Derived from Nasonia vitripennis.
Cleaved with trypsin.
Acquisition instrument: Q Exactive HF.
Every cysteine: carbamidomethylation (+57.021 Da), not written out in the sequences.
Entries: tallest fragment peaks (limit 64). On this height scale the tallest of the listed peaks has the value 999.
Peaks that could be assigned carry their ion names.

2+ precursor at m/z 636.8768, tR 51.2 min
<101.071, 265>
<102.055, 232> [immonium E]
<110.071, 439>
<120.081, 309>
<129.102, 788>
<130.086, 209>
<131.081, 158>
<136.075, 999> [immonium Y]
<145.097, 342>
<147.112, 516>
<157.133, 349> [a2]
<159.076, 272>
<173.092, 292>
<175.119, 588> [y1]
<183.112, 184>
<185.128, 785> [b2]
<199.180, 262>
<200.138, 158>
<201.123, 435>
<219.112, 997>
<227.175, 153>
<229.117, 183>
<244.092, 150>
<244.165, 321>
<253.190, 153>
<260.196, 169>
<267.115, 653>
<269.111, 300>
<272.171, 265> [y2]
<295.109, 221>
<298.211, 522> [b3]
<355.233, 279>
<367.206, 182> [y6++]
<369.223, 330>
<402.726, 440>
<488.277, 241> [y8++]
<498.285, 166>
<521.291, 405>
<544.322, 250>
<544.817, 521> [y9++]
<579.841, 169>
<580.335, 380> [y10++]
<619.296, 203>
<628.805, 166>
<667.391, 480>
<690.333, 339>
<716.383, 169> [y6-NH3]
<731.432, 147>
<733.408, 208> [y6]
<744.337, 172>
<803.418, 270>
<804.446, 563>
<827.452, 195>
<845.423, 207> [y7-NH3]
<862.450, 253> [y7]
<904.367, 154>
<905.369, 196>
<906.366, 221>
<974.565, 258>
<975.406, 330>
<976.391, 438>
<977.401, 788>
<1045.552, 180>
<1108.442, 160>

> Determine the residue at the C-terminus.
R = arginine.

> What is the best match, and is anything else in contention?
{"IALLEAAYRPR": 0.99}
Probable co-eluting peptide: IALGIHGLQPPR, 2+, precursor 636.38. Ions: 355.23 b4 | 369.22 y3 | 667.39 y6 | 804.45 y7